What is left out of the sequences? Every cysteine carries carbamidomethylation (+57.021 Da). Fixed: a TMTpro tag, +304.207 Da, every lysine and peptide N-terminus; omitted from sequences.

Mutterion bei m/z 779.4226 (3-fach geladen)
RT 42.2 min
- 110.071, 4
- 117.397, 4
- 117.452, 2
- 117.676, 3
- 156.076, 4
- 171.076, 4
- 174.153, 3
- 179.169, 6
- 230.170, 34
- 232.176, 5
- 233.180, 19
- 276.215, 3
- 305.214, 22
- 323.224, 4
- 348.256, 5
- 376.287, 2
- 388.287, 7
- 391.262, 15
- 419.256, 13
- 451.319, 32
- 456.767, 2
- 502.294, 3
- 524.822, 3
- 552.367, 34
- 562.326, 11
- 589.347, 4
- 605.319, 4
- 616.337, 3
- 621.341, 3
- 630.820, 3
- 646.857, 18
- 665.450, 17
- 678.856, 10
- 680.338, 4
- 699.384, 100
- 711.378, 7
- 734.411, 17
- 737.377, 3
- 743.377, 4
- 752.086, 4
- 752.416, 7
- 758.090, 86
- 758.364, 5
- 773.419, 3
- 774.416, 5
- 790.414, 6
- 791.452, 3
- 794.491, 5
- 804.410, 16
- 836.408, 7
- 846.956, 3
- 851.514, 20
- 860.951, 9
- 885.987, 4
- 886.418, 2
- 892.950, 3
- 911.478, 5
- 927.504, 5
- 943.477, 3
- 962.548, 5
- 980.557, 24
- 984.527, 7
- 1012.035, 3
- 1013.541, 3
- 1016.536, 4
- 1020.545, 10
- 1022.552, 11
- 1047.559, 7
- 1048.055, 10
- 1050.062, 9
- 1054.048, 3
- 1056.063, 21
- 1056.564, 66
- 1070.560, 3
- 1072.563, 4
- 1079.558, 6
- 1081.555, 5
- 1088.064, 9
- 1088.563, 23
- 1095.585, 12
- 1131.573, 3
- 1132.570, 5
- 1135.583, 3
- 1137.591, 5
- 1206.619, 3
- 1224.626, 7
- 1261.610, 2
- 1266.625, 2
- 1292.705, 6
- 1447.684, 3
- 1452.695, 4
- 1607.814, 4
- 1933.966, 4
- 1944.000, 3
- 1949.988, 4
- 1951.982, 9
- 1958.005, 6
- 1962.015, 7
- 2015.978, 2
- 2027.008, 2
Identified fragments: 305.214 -> tag ion, 391.262 -> a1, 419.256 -> b1, 451.319 -> y1, 502.294 -> b2-CH4SO, 552.367 -> y2, 616.337 -> b3-CH4SO, 621.341 -> b5 2+, 665.450 -> y3, 678.856 -> b6 2+, 680.338 -> b3, 743.377 -> b7 2+, 758.090 -> precursor-CH4SO 3+, 773.419 -> precursor-H2O 3+, 794.491 -> y4, 836.408 -> b9 2+, 851.514 -> y5, 885.987 -> y10 2+, 892.950 -> b10 2+, 943.477 -> b11 2+, 962.548 -> y6-H2O, 980.557 -> y6, 1095.585 -> y7, 1206.619 -> y8-H2O, 1224.626 -> y8, 1292.705 -> b6-CH4SO, 1607.814 -> b9-CH4SO
Best hit: NM[+15.9949]NKEDEGEITK [firm, 99%]
Formula: C80[13C]21H169N19[15N]6O34S; Precursor mass error: -2.2 ppm; Intensity explained: 36%; Cleavages seen: 11 of 11; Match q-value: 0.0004; Species: Homo sapiens; Observed mass: 2335.246 Da

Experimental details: The sample under study is from Homo sapiens. The peptides result from digestion with trypsin. The peptide ions were fragmented by HCD; the mass spectrometer was Orbitrap Exploris 480.